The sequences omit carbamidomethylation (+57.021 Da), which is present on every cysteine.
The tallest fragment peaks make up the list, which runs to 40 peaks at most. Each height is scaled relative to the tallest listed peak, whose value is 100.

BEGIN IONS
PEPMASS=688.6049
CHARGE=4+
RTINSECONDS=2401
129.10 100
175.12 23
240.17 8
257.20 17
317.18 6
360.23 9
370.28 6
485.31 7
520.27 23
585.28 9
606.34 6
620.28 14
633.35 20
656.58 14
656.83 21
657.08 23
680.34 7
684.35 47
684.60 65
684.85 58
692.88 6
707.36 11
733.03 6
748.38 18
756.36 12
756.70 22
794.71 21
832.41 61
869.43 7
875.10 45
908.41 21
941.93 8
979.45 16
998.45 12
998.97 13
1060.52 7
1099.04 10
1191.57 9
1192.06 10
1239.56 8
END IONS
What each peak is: y1 175.12 | y3 360.23 | y4 520.27 | y5 633.35 | y5 2+ 317.18 | y6 748.38 | y7 908.41 | y8 979.45 | y10 1239.56 | y10 2+ 620.28 | y14 3+ 585.28 | y15 2+ 941.93 | y20 2+ 1191.57 | y20 3+ 794.71 | y21 3+ 832.41 | y22 3+ 875.10 | y22 4+ 656.58 | b2 257.20 | b2 2+ 129.10 | b3 370.28 | b4 485.31 | b12 2+ 692.88 | b2-NH3 240.17 | precursor-NH3 4+ 684.35 | y22 4+ 13C 656.83 | y22 4+ 13C2 657.08 | precursor-NH3 4+ 13C 684.60 | precursor-NH3 4+ 13C2 684.85
ID: KKLDASILEDRDKPYACDICGKR
Estimated probability: 0.99
Not ruled out: none found
Chemical formula: C116H195N35O38S2
Mass error: +2.2 ppm
Intensity explained: 85%
Backbone bonds with an ion: 15 of 22
Observed mass: 2750.390 Da
Order taken from the database: A5-L8, D10-D12, P14-Y15, G21-K22

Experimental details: organism=Homo sapiens. Experimental condition: extract: whole proteome; method: triplex SILAC (light/medium/heavy), basic reversed-phase fractionation, Q Exactive; silac mix: light DMSO, medium lenalidomide 1 uM, heavy lenalidomide 10 uM; fraction: 03. Proteins were digested with trypsin. The fragments were produced by HCD.